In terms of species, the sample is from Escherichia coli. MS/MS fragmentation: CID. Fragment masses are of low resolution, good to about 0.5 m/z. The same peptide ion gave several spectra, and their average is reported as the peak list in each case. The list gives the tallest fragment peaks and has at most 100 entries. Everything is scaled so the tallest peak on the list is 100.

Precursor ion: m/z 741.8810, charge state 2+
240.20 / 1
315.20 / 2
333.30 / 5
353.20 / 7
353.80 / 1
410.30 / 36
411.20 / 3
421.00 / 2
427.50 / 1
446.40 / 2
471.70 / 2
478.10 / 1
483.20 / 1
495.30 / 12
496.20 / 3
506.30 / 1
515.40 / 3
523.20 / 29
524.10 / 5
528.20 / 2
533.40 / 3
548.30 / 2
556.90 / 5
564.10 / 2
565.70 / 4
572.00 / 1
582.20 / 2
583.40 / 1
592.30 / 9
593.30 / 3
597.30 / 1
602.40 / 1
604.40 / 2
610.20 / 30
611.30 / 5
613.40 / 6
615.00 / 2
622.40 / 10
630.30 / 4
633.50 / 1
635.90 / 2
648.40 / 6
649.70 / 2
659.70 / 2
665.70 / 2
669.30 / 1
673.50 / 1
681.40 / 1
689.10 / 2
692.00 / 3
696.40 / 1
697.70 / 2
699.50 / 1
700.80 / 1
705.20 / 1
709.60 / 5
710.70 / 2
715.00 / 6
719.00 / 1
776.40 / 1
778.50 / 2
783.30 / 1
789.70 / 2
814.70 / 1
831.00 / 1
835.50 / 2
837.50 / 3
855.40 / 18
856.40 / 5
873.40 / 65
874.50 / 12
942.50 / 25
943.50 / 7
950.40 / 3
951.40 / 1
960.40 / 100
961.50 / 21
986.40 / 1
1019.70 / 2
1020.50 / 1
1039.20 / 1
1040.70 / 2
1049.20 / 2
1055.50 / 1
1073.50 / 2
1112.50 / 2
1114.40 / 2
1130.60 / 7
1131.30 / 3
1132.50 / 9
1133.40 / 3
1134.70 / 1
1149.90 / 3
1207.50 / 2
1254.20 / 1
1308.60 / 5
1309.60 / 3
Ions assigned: 333.30 (y3 +GTR) | 446.40 (y4 +L) | 533.40 (y5 +S) | 648.40 (y6 +D) | 873.40 (y8 +PQ) | 960.40 (y9 +S) | 1073.50 (y10 +L) | 1130.60 (y11 +G) | 622.40 (y12^2 +L) | 353.20 (b3 +Q(pyro)QL) | 410.30 (b4 +G) | 523.20 (b5 +L) | 610.20 (b6 +S) | 835.50 (b8 +PQ) | 950.40 (b9 +D) | 1308.60 (b13) | 315.20 (y3-H2O) | 515.40 (y5-H2O) | 630.30 (y6-H2O) | 855.40 (y8-H2O) | 942.50 (y9-H2O) | 1112.50 (y11-H2O) | 592.30 (b6-H2O) | 1132.50 (b11-H2O) | 495.30 (a5) | 411.20 (b4 iso1) | 524.10 (b5 iso1) | 611.30 (b6 iso1) | 874.50 (y8 iso1) | 951.40 (b9 iso1) | 961.50 (y9 iso1) | 1309.60 (b13 iso1)
Rank 1: Q(pyro)QLGLSPQDSLGTR, probability 0.99
Modified residues: cyclisation to pyroglutamate on Q1 | Chemical formula: C62H103N19O23 | Bond coverage: 10 of 13 | From protein: Penicillin-binding protein activator LpoB (lpoB, P0AB38) | Protein positions: 148-161